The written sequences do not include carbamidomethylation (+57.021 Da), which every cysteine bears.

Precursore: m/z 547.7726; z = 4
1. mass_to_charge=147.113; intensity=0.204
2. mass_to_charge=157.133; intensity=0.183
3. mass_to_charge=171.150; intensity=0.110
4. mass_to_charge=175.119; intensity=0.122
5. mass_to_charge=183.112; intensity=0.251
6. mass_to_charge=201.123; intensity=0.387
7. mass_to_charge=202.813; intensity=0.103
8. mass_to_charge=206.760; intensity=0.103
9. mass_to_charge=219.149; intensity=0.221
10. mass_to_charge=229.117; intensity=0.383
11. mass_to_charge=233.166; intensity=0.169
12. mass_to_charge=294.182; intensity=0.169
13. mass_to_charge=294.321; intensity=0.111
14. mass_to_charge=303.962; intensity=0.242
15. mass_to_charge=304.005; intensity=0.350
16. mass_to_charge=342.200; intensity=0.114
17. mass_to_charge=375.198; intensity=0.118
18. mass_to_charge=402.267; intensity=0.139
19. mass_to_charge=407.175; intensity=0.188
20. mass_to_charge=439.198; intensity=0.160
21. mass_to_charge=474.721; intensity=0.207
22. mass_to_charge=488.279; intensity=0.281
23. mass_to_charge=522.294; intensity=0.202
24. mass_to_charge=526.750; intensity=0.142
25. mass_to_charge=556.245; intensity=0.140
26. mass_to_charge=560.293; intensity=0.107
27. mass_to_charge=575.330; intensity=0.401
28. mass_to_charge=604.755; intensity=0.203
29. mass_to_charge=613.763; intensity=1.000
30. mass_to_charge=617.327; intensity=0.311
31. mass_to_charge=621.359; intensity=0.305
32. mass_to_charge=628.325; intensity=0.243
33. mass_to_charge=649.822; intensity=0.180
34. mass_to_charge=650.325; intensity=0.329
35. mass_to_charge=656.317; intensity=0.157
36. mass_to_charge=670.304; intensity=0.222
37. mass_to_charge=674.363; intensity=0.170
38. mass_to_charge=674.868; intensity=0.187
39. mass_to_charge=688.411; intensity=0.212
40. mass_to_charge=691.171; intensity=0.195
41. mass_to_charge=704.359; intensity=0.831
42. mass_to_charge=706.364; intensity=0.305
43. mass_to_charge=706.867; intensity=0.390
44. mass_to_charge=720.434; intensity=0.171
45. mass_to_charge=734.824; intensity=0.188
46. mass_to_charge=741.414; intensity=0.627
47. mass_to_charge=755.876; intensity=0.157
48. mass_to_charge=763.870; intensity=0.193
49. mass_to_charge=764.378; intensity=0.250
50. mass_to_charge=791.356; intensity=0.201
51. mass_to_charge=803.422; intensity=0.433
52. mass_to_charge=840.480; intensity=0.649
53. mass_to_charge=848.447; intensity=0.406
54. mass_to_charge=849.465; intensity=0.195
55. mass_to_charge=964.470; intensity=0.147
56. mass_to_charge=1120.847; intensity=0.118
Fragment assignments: y1 = 147.11; y2 = 294.18; y4 = 522.29; y5 = 621.36; y6 = 720.43; y7 = 849.47; b8 2+ = 439.20; b9 2+ = 474.72; b10 2+ = 556.25; b11 2+ = 613.76; b12 2+ = 670.30; b13 2+ = 734.82; y12-H2O 2+ = 704.36; b11-H2O 2+ = 604.76; internal LEV = 342.20
Ranked matches:
  NTHATTHNAYDLEVVDIFK [0.99]
Modifications: none | Monoisotopic mass: 2187.0596 Da | Precursor mass error: +0.8 ppm | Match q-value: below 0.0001 | Protein: Poly [ADP-ribose] polymerase 1 (PARP1, P18493) | Species: Bos taurus | Precursor neutral mass: 2187.061 Da | Residues whose order the peaks leave open: N1-N8, D16-I17

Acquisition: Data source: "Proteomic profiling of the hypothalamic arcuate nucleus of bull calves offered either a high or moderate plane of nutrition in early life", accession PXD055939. Source organism: Bos taurus. Sample details: material: hypothalamic arcuate nucleus. The peptides come from proteins digested with trypsin. Data were collected with HCD fragmentation on Q Exactive HF.